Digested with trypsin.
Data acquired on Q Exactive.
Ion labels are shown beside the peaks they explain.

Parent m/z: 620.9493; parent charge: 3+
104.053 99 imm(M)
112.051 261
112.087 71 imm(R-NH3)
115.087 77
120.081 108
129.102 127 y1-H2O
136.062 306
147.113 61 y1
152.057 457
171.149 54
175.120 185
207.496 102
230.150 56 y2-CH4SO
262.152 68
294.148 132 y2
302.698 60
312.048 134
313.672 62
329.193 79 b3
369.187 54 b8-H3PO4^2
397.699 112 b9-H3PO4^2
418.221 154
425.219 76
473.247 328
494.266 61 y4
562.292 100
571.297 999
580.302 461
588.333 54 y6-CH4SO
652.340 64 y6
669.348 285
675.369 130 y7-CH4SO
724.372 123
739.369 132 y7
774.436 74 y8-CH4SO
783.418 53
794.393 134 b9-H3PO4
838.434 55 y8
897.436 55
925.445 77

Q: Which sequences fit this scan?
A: TARPGS(+79.97)GQGMVSSASIM(+15.99)K (prob. 0.95)

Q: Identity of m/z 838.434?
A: mz=838.434; ion=y8; description=the last 8 residues (VSSASIMK), charge 1+

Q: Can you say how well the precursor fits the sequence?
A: We calculate m/z 620.9496, so the error is -0.5 ppm.

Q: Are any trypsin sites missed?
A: Count: 0.